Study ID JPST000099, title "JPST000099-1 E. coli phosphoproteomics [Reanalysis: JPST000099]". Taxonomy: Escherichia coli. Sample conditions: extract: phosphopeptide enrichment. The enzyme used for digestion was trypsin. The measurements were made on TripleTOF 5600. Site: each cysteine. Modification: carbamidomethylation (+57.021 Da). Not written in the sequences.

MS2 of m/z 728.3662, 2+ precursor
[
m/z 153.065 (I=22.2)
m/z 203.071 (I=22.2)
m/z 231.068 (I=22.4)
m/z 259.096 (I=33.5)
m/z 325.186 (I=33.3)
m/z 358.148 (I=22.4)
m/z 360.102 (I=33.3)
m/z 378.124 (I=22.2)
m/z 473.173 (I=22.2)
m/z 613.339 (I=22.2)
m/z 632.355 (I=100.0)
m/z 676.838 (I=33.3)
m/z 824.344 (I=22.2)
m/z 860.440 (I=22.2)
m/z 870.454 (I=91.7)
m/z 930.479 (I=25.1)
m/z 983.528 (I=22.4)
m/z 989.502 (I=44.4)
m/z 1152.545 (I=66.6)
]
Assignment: DDEILTHPVFNR
Reliability: probable
Mods: none; Molecular formula: C64H98N18O21; Monoisotopic mass: 1454.7154 Da; Error: +1.7 ppm; Explained intensity: 39%; Backbone bonds with an ion: 5 of 11; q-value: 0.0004; Observed mass: 1454.718 Da
Assigned peaks:
y(5): 632.355
y(7): 870.454
y(8): 983.528
y(10)^2: 613.339
b(3): 360.102